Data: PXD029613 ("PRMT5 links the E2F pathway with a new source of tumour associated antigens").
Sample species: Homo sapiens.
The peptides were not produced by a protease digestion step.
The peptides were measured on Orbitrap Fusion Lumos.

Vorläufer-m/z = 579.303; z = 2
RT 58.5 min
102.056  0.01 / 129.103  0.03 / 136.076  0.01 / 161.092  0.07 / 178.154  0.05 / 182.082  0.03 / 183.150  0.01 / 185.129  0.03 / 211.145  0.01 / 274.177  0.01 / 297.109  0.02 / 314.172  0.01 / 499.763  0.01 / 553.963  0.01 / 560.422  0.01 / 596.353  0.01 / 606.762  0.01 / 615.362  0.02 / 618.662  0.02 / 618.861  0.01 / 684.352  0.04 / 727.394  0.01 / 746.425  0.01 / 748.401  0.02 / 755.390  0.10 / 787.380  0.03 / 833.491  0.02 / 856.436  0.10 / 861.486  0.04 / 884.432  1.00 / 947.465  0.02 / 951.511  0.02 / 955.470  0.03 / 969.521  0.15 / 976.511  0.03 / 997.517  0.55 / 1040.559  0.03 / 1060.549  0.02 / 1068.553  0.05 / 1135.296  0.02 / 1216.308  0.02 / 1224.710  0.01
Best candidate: PLDRAMAELAA, 0.99
Calculated mass: 1156.5910 Da | Organism: Homo sapiens | Measured neutral mass: 1156.591 Da | Order not fixed by the main ion series: D3-M6
Annotated peaks: 884.432 = b8+, 997.517 = b9+, 969.521 = a9+, 856.436 = a8+, 755.390 = b7+, 161.092 = y2+, 1068.553 = b10+, 684.352 = b6+, 1040.559 = a10+, 185.129 = internal LA, 1060.549 = y10+, 947.465 = y9+, 102.056 = Imm-E, 727.394 = a7+, 183.150 = a2+, 274.177 = y3+, 314.172 = internal AEL, 211.145 = b2+